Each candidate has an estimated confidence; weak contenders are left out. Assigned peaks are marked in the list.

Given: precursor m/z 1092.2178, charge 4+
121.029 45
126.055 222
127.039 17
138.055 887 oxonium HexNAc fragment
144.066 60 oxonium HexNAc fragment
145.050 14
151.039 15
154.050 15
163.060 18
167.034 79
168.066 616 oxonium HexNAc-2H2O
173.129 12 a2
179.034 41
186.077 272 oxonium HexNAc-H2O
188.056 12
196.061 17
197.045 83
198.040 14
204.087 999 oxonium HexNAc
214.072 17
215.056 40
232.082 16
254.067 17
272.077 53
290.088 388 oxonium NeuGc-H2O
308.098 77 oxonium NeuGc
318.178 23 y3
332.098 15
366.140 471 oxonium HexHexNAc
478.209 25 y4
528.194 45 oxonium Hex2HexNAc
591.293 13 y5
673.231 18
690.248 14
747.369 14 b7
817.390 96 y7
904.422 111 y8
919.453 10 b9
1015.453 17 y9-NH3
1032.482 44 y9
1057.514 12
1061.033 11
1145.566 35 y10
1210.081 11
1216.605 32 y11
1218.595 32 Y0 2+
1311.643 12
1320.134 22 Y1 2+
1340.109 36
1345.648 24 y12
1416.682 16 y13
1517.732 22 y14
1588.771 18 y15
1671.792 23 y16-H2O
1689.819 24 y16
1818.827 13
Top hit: SLGEVN[Glycan:HexNAc4Hex5NeuGc1]FTATAEALQSPELC[Carbamidomethyl]GNK
Confidence in the match: 90%
Mods: an N-glycan of composition HexNAc4Hex5NeuGc1 on N6 and carbamidomethylation on C20 | Formula: C176H285N33O92S | Calculated monoisotopic mass: 4364.8358 Da | Precursor error: +1.4 ppm | Protein's organism: Mus musculus | Measured neutral mass: 4364.842 Da

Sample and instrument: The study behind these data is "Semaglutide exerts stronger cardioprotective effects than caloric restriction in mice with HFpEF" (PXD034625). The biological material was derived from Mus musculus. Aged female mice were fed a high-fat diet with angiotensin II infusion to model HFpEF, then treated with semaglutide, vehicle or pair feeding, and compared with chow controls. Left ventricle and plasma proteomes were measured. The sample: material: blood plasma. Proteins were cut into peptides with trypsin. The fragmentation method was HCD.